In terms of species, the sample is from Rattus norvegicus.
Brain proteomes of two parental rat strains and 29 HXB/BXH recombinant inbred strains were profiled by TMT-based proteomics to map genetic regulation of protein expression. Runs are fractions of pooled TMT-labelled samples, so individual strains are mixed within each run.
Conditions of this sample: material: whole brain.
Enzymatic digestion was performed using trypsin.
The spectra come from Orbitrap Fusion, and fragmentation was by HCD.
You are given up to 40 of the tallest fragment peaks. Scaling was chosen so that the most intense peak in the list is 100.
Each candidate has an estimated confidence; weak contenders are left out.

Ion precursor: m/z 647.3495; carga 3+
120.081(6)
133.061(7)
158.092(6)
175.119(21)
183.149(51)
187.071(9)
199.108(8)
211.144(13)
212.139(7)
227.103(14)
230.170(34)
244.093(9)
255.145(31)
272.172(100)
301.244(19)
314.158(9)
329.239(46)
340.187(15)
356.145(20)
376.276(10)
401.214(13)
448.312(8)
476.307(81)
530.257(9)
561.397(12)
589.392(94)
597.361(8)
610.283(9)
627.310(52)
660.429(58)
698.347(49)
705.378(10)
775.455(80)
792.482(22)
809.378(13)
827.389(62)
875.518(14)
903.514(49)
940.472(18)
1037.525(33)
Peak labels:
* 175.119 = y1
* 272.172 = y2
* 401.214 = y3
* 530.257 = y4
* 627.310 = y5
* 314.158 = y5++
* 698.347 = y6
* 827.389 = y7
* 940.472 = y8
* 1037.525 = y9
* 329.239 = b1
* 476.307 = b2
* 589.392 = b3
* 660.429 = b4
* 775.455 = b5
* 903.514 = b6
* 158.092 = y1-NH3
* 255.145 = y2-NH3
* 610.283 = y5-NH3
* 809.378 = y7-H2O
* 301.244 = a1
* 448.312 = a2
* 561.397 = a3
* 875.518 = a6
* 183.149 = int. PI-CO
* 187.071 = int. AD
* 199.108 = int. PE-CO
* 211.144 = int. PI
* 227.103 = int. PE
* 244.093 = int. DQ
* 340.187 = int. PIE
* 356.145 = int. PEE
* 120.081 = imm. F
* 230.170 = whole tag
Potential peptides:
1. (tmt)-VFLADQPIEAPEEPR [very high]
Modifications: a TMT 6/10/11-plex tag on the N-terminus; Formula: C85[13C]4H139N20[15N]O27; Precursor error: +0.7 ppm; Intensity explained: 94%; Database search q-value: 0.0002; Organism: Rattus norvegicus; Order not shown by the fragments: none